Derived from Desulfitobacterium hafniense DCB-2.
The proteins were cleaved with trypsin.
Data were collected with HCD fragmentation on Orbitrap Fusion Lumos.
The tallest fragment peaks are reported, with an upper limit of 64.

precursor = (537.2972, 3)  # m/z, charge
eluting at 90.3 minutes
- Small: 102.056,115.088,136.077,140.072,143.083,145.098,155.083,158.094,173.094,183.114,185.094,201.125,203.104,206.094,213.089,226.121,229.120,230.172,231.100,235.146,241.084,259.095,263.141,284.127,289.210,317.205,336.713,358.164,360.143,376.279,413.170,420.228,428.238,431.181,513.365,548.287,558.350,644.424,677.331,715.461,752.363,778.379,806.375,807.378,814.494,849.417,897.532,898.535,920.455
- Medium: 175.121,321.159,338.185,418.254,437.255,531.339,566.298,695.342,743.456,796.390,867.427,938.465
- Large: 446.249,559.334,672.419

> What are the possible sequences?
[TMT6plex]-SEILAATEEVYR (secure)

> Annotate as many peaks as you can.
Imm-E 102.06
int. AA-CO 115.09
Imm-Y 136.08
int. AA 143.08
int. AT-CO 145.10
int. AT-H2O 155.08
y1-NH3 158.09
int. AT 173.09
y1 175.12
int. EV-CO 201.13
int. TE-CO 203.10
int. TE-H2O 213.09
int. EV 229.12
intact tag 230.17
int. TE 231.10
int. VY-CO 235.15
int. EE-H2O 241.08
int. EE 259.10
int. VY 263.14
a1 289.21
b1 317.21
y2-NH3 321.16
y2 338.19
int. EEV 358.16
int. TEE 360.14
a2 418.25
y3-NH3 420.23
b2-H2O 428.24
int. ATEE 431.18
y3 437.26
b2 446.25
a3 531.34
y4-H2O 548.29
b3 559.33
y4 566.30
a4 644.42
b4 672.42
y5-H2O 677.33
y5 695.34
a5 715.46
b5 743.46
y6-H2O 778.38
y6 796.39
b6 814.49
y7-H2O 849.42
y7 867.43
b7-H2O 897.53
b7-H2O+i 898.54
y8-H2O 920.46
y8 938.47

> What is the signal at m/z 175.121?
Ion: y1. m/z: 175.121. Corresponds to the last residue (R), charge 1+.